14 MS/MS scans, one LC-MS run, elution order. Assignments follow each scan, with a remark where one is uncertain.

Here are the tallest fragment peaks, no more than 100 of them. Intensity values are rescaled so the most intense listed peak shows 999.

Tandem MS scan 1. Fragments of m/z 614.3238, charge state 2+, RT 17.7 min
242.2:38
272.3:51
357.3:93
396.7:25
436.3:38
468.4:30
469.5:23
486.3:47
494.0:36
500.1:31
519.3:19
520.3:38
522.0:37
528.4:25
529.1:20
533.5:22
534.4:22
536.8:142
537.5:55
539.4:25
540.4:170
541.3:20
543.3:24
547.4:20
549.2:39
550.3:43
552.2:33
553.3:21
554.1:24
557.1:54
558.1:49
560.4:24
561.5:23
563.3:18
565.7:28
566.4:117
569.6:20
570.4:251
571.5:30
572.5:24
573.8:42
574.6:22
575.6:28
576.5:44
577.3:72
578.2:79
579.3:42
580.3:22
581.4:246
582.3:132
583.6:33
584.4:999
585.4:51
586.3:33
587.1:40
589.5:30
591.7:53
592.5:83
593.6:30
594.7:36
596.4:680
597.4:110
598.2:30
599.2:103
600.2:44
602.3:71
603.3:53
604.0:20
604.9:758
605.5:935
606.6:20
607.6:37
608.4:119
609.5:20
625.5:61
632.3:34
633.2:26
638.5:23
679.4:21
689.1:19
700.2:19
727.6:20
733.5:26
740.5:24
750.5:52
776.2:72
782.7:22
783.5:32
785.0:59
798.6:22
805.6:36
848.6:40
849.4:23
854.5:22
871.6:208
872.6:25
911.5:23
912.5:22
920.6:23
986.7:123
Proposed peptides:
* IKDPM[Oxidation]PQGAPR selected as M+2 - 95%
Formula: C52H88N16O16S | Theoretical neutral mass: 1224.6285 Da | Matched intensity: 18% | Protein: Phosphatidylinositol 3,4,5-trisphosphate-dependent Rac exchanger 1 protein (Prex1, Q69ZK0) | Observed mass: 1226.633 Da (M+2 peak)
Marked peaks:
272.3 y2
242.2 b2
357.3 b3
608.4 y6-17
436.3 b4-18
584.4 b5-17
585.4 b5-17 iso1
609.5 y6-17 iso1

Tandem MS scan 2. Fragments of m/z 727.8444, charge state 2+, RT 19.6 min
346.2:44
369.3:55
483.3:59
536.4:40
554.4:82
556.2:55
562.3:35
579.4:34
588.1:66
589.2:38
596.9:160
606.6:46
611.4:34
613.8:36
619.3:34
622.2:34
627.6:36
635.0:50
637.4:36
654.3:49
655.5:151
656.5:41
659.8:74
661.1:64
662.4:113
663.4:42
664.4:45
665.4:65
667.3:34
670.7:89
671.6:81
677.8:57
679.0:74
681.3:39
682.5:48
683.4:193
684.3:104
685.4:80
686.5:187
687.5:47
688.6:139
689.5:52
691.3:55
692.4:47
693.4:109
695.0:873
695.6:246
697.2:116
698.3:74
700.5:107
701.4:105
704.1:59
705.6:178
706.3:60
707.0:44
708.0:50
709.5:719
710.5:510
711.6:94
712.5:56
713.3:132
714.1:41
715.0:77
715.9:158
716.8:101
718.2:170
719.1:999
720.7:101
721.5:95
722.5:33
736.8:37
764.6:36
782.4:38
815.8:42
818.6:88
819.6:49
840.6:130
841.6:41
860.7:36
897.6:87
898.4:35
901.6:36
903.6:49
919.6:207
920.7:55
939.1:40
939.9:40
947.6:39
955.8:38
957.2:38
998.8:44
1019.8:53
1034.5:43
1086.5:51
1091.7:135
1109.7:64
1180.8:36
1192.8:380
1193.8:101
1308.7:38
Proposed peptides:
* LM[Oxidation]TGDTYTAHAGAK selected as M+2 - 90%
Formula: C61H97N17O22S | Theoretical neutral mass: 1451.6715 Da | Matched intensity: 18% | Observed mass: 1453.674 Da (M+2 peak)
Marked peaks:
346.2 y4
483.3 y5
554.4 y6
655.5 y7
818.6 y8
919.6 y9
1091.7 y11
1192.8 y12
596.9 y12^2+
670.7 y13^2+
637.4 y7-18
901.6 y9-18
718.2 precursor-18^2+
656.5 y7 iso1
819.6 y8 iso1
920.7 y9 iso1
1193.8 y12 iso1

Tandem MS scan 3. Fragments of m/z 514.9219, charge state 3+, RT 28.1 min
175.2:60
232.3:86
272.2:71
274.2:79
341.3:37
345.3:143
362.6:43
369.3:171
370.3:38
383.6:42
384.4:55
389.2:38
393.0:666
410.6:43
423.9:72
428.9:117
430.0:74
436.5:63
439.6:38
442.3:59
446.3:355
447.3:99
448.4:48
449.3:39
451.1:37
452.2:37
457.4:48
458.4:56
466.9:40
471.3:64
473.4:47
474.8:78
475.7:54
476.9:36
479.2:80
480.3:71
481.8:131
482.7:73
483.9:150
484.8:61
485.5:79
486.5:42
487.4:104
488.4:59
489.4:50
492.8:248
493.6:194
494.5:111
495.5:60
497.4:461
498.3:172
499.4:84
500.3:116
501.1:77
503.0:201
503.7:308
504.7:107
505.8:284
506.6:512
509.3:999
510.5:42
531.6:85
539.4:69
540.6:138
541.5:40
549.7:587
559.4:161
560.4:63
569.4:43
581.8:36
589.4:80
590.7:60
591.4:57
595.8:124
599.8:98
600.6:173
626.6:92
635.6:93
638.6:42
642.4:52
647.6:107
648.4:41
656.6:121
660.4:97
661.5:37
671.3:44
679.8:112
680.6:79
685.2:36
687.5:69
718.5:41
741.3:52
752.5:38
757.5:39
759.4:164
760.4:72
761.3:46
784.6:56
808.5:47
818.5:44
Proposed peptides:
* GSHSQ[Deamidated]SSSPGALTLGR - 60%
Observed mass: 1541.744 Da
Marked peaks:
175.2 y1
232.3 y2
345.3 y3
446.3 y4
559.4 y5
687.5 y7
784.6 y8
393.0 y8^2+
369.3 b4
759.4 b8
428.9 b9^2+
492.8 b11^2+
549.7 b12^2+
599.8 b13^2+
656.6 b14^2+
483.9 b11-18^2+
540.6 b12-18^2+
647.6 b14-18^2+
509.3 precursor-18^3+
370.3 b4 iso1
447.3 y4 iso1
560.4 y5 iso1
760.4 b8 iso1

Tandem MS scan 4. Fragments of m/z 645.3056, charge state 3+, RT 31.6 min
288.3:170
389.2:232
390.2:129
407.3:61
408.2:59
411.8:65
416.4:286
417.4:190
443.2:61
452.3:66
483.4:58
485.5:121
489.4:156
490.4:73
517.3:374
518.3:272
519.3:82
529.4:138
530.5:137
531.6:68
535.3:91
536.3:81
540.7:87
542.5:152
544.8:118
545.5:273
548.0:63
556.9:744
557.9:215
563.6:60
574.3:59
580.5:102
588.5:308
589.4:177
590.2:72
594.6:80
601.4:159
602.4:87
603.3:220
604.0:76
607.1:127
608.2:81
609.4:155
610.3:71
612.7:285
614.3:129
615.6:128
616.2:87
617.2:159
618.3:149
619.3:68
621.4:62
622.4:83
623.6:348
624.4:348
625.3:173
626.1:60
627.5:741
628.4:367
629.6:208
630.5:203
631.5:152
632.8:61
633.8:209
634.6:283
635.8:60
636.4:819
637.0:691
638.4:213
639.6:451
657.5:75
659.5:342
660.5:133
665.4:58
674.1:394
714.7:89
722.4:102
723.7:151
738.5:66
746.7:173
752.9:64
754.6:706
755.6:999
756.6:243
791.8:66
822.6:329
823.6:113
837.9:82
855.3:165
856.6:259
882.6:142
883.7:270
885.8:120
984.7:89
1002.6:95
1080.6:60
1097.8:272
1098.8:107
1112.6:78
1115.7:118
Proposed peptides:
* VSQQC[+47.9847]KENM[+15.9949]YAVQTLK - 35%
Observed mass: 1932.895 Da
Marked peaks:
489.4 y4
588.5 y5
659.5 y6
822.6 y7
411.8 y7^2+
485.5 y8^2+
542.5 y9^2+
607.1 y10^2+
746.7 y12^2+
443.2 b4
722.4 b6
483.4 b8^2+
1112.6 b9
556.9 b9^2+
638.4 b10^2+
674.1 b11^2+
723.7 b12^2+
837.9 b14^2+
548.0 b9-18^2+
639.6 precursor-18^3+
660.5 y6 iso1
823.6 y7 iso1

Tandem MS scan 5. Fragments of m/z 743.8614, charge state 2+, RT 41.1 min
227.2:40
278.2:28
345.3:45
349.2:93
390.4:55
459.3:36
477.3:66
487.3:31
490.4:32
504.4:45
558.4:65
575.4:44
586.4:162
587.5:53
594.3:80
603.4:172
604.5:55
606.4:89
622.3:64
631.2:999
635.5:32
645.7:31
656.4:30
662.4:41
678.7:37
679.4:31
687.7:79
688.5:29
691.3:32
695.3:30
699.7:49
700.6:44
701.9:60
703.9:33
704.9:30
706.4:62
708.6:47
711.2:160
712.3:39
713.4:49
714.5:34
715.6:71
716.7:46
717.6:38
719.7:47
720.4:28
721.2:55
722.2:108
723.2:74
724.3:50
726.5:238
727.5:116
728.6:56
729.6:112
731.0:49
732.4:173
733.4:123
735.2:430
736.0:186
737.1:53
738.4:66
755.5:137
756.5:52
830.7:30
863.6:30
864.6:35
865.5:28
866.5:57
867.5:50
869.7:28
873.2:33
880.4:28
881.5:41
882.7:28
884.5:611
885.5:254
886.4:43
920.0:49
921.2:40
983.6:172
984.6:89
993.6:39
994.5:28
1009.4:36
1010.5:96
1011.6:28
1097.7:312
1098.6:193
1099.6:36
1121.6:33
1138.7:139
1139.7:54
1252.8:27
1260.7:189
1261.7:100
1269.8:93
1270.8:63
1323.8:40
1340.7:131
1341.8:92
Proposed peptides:
* LLYNVEM[Oxidation]EQMAK selected as M+2 - 85%
Formula: C64H105N15O21S2 | Theoretical neutral mass: 1483.7051 Da | Matched intensity: 12% | Protein: Brefeldin A-inhibited guanine nucleotide-exchange protein 2 (Arfgef2, A2A5R2) | Observed mass: 1485.708 Da (M+2 peak)
Marked peaks:
349.2 y3
477.3 y4
606.4 y5
227.2 b2
390.4 b3
504.4 b4
603.4 b5
732.4 b6
459.3 y4-18
487.3 b4-17
586.4 b5-17
575.4 a5
587.5 b5-17 iso1
604.5 b5 iso1

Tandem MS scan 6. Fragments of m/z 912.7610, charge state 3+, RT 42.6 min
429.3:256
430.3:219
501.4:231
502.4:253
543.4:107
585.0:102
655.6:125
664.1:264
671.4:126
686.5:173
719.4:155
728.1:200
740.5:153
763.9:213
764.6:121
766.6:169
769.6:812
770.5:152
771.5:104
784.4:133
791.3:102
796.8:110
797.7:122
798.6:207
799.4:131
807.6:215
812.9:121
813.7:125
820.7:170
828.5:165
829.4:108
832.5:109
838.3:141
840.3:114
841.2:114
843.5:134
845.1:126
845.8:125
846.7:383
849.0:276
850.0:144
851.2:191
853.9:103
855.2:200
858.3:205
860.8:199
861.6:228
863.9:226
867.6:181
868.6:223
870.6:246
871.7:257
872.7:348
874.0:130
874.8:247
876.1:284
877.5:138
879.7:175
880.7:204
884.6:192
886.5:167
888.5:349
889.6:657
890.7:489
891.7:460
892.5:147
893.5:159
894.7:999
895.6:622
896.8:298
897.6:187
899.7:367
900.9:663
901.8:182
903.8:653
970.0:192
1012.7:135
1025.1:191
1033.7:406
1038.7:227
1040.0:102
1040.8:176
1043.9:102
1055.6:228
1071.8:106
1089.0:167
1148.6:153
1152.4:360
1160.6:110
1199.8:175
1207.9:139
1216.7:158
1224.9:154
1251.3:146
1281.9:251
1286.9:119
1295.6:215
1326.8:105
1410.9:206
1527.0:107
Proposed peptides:
* WDQLKPGDDIIETGQQNTM[Oxidation]DQSAK selected as M+2 - 99%
Formula: C114H180N32O44S | Theoretical neutral mass: 2733.2552 Da | Matched intensity: 5% | Protein: Cytoplasmic dynein 2 heavy chain 1 (Dync2h1, Q45VK7) | Observed mass: 2735.261 Da (M+2 peak)
Marked peaks:
543.4 b4
671.4 b5
1055.6 b9
585.0 b10^2+
849.0 b15^2+
970.0 b17^2+

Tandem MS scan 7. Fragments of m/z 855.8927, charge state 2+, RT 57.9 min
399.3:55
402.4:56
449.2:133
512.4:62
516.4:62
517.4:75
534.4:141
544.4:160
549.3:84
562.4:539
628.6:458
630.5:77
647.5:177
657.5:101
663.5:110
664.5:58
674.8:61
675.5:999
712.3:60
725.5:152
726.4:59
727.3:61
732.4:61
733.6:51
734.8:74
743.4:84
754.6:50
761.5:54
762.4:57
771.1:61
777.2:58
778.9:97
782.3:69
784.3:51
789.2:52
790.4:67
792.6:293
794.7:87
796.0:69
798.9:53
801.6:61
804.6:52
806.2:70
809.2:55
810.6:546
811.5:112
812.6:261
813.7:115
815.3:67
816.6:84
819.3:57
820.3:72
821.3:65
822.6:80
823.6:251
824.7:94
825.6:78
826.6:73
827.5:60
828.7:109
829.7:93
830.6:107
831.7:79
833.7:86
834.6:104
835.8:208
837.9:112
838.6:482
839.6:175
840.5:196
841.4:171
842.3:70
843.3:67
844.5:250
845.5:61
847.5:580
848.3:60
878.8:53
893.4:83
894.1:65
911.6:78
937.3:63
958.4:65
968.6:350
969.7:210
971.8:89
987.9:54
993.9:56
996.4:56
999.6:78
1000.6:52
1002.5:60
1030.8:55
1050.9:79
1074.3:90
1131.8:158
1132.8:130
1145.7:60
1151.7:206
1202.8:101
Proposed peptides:
* GTSNM[Oxidation]AYGTFNFLGGR selected as M+2 - 98%
Formula: C74H109N21O24S | Theoretical neutral mass: 1707.7675 Da | Matched intensity: 26% | Protein: Netrin receptor UNC5A (Unc5a, Q8K1S4) | Observed mass: 1709.771 Da (M+2 peak)
Marked peaks:
402.4 y4
549.3 y5
663.5 y6
810.6 y7
911.6 y8
968.6 y9
1131.8 y10
1202.8 y11
675.5 y12^2+
792.6 y7-18
664.5 y6 iso1
811.5 y7 iso1
969.7 y9 iso1
1132.8 y10 iso1

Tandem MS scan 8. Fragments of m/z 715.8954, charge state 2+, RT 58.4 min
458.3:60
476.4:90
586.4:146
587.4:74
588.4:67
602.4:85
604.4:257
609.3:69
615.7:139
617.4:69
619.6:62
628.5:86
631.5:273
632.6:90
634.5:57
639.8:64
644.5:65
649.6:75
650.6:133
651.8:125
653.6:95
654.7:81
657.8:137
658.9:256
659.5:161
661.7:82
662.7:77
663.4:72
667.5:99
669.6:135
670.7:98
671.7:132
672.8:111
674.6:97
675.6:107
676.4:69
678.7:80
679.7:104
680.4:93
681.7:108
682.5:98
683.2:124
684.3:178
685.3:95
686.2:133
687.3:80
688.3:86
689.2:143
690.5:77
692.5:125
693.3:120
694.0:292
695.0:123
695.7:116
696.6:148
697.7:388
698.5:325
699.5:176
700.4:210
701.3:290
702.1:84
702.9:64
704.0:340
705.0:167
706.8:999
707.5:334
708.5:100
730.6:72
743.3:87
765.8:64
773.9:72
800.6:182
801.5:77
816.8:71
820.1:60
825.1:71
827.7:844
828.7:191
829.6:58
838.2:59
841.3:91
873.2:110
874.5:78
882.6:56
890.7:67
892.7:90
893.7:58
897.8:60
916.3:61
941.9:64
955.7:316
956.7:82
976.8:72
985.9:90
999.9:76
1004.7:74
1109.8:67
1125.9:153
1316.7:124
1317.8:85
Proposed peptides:
* M[Oxidation]SAGLQPVPIVFR - 99%
Formula: C65H107N17O17S | Theoretical neutral mass: 1429.7752 Da | Error: +0.8 ppm | Matched intensity: 29% | Protein: Pyruvate dehydrogenase E1 component subunit beta, mitochondrial (Pdhb, Q9D051) | Observed mass: 1429.776 Da
Marked peaks:
631.5 y5
730.6 y6
827.7 y7
955.7 y8
1125.9 y10
476.4 b5
604.4 b6
800.6 b8
1109.8 b11
458.3 b5-18
586.4 b6-18
706.8 precursor-18^2+
632.6 y5 iso1
801.5 b8 iso1
828.7 y7 iso1
956.7 y8 iso1

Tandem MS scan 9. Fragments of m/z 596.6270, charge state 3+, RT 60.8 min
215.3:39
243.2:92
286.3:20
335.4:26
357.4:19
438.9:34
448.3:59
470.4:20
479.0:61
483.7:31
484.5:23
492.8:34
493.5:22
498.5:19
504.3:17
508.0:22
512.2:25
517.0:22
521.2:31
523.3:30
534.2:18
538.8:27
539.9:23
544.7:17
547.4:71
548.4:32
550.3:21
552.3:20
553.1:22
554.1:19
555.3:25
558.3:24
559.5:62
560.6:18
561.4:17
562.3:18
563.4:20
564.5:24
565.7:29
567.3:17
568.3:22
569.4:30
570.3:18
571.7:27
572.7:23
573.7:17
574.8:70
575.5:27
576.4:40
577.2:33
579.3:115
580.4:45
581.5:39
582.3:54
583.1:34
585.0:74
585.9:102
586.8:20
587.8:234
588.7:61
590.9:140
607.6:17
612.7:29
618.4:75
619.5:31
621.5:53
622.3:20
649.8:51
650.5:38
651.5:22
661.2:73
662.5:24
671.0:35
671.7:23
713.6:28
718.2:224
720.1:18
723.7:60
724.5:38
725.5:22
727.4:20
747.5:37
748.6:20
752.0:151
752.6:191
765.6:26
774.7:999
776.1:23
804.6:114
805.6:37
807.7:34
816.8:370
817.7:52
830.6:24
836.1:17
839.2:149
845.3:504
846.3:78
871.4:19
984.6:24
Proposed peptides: unidentified
Observed mass: 1786.859 Da

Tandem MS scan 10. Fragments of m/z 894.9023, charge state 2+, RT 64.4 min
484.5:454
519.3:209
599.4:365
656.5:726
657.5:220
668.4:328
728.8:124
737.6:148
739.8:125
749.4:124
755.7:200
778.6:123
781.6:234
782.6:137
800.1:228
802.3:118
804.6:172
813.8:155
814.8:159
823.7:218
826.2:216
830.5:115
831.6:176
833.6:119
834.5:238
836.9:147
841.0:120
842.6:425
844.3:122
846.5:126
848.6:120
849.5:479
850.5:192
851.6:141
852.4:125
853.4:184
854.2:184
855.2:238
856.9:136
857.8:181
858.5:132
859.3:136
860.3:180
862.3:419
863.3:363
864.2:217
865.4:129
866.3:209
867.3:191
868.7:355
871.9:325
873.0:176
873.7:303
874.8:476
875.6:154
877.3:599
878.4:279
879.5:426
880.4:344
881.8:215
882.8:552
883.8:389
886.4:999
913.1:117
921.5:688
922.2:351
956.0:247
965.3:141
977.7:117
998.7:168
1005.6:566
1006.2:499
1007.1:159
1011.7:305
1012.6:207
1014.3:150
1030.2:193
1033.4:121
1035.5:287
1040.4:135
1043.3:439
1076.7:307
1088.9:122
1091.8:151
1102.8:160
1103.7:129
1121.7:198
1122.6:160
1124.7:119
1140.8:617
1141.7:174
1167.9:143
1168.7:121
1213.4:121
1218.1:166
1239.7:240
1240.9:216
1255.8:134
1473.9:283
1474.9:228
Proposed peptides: unassigned
Observed mass: 1787.790 Da

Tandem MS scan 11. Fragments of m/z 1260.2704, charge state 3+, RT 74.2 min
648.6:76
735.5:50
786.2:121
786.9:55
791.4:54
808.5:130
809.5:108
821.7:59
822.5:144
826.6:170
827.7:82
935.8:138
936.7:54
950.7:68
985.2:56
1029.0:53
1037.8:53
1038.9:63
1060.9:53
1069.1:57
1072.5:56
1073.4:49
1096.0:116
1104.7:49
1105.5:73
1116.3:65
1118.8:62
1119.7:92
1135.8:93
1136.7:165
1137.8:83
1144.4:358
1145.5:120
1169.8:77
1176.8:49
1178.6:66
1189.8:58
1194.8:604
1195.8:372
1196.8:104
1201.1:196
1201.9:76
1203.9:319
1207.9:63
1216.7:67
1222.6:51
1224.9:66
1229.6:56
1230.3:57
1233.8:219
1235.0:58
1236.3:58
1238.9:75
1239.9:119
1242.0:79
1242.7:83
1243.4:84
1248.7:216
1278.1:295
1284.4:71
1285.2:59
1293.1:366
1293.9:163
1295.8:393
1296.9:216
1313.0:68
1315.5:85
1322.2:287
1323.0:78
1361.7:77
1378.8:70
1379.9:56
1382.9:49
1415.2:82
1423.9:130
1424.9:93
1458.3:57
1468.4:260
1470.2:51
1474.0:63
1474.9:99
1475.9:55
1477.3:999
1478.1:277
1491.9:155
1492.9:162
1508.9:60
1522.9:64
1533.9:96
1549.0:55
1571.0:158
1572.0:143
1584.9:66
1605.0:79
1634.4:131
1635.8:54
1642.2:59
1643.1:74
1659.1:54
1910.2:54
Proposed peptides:
* GQYYGGSLPNVNQIGSSSVDLAFQ[Deamidated]TPFQSSGLDTSR - 60%
Observed mass: 3777.789 Da
Marked peaks:
735.5 y7
822.5 y8
950.7 y9
1194.8 y11
1295.8 y12
1116.3 y21^2+
1144.4 y22^2+
1201.1 y23^2+
1322.2 y25^2+
1477.3 y28^2+
1533.9 y29^2+
1634.4 y32^2+
826.6 b8
1136.7 b11
1378.8 b13
1491.9 b14
1549.0 b15
1242.7 b24^2+
1293.1 b25^2+
1415.2 b27^2+
1522.9 b29^2+
1176.8 y11-18
1135.8 y22-18^2+
1468.4 y28-18^2+
808.5 b8-18
1118.8 b11-18
1119.7 b11-17
1474.0 b14-18
1474.9 b14-17
1233.8 b24-18^2+ or b12-17
827.7 b8 iso1
1137.8 b11 iso1
1195.8 y11 iso1
1296.9 y12 iso1
1379.9 b13 iso1
1475.9 b14-17 iso1
1492.9 b14 iso1

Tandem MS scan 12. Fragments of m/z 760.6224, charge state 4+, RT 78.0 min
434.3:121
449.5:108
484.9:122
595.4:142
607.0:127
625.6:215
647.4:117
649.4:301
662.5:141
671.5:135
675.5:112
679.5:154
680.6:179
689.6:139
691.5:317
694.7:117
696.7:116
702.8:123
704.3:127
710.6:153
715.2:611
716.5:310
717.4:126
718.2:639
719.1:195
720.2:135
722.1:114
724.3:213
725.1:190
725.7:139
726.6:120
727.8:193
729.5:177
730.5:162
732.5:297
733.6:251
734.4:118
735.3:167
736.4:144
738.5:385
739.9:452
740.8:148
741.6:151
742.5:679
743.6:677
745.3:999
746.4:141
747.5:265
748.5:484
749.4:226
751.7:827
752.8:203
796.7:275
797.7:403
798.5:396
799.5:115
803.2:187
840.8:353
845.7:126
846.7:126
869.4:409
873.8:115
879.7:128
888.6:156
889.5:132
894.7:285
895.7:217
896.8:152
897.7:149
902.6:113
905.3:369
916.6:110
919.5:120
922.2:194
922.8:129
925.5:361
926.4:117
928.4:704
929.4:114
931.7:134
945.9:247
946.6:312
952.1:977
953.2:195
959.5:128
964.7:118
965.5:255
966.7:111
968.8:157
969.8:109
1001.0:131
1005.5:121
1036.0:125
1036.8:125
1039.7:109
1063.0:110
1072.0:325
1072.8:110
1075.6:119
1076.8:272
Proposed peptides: none found
Observed mass: 3038.460 Da

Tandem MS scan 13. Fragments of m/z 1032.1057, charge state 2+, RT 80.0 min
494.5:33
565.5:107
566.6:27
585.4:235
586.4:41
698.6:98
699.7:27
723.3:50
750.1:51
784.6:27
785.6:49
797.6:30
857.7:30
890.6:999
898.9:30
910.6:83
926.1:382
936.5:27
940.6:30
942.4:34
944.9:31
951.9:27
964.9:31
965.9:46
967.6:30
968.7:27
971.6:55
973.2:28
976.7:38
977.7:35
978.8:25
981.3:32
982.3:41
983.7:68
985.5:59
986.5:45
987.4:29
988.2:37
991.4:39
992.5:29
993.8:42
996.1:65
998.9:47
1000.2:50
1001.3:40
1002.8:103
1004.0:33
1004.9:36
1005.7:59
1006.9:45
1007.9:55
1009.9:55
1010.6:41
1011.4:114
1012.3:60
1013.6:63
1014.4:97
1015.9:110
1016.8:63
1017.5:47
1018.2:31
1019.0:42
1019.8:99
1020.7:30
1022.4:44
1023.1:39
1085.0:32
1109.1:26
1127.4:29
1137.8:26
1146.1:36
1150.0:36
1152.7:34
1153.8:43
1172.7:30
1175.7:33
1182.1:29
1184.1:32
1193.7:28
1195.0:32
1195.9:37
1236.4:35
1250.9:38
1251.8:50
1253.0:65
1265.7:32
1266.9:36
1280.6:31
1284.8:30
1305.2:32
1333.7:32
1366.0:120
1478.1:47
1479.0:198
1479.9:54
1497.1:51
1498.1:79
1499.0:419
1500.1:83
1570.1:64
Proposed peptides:
* LVAPLAPDM[Oxidation]QVLVIPLLDK selected as M+2 - 40%
* TTIRLLESLIRLAEAHAR - 5%
More than one peptide fits the precursor and some of the fragments.
Observed mass: 2062.197 Da (M+2 peak)
Marked peaks under the best match:
585.4 y5
698.6 y6
797.6 y7
910.6 y8
1137.8 y10
1284.8 y11
494.5 b5
565.5 b6
1479.0 y13-18
566.6 b6 iso1
586.4 y5 iso1
699.7 y6 iso1

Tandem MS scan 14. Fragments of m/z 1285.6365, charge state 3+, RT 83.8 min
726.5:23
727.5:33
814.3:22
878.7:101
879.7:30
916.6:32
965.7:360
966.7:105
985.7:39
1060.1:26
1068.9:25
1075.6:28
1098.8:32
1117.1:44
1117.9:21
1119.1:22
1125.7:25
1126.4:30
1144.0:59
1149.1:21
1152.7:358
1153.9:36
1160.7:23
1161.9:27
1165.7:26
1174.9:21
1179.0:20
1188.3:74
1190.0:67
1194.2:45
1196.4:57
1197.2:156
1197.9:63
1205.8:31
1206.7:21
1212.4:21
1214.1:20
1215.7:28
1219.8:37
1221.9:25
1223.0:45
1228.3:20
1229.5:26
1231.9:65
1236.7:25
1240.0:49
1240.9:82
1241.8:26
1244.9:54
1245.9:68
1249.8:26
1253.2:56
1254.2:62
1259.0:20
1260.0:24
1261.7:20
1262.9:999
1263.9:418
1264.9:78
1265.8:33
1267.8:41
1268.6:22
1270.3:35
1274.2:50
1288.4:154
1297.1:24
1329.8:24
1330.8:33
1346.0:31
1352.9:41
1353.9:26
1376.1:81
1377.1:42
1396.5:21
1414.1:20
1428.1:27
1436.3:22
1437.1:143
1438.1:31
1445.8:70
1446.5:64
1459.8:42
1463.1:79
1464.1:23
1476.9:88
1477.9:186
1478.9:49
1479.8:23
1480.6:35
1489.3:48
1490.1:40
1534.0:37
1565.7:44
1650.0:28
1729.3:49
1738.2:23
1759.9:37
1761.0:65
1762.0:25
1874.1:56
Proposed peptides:
* EQPGN[Deamidated]TVSSGQEDFPSVLFETAASLPSLSPLSTVSFK - 60%
* EQ[Deamidated]PGNTVSSGQEDFPSVLFETAASLPSLSPLSTVSFK - 15%
* EQPGNTVSSGQ[Deamidated]EDFPSVLFETAASLPSLSPLSTVSFK - 5%
The doubt is over which residue is modified.
Observed mass: 3853.888 Da
Marked peaks under the best match:
878.7 y8
965.7 y9
1262.9 y12
1376.1 y13
1463.1 y14
1534.0 y15
1190.0 y23^2+
727.5 b7
1215.7 b12
1330.8 b13
1477.9 b14
1761.0 b17
1874.1 b18
1197.2 b23^2+
1240.9 b24^2+
1244.9 y12-18
1245.9 y12-17
1459.8 b14-18
1152.7 b22-18^2+
1288.4 b25-18^2+
1437.1 b28-18^2+
879.7 y8 iso1
966.7 y9 iso1
1263.9 y12 iso1
1377.1 y13 iso1
1464.1 y14 iso1
1478.9 b14 iso1
1762.0 b17 iso1

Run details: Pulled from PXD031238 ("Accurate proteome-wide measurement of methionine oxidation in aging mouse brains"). Sampled organism(s): Mus musculus. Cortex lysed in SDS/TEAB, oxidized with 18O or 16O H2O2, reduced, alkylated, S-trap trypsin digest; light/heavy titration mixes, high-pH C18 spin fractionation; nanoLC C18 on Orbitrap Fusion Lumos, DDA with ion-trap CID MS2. Sample details: strain: C57BL/6; material: brain cortex. Protease used: trypsin. These are CID spectra acquired on Orbitrap Fusion Lumos. Fragment masses are of low resolution, good to about 0.5 m/z.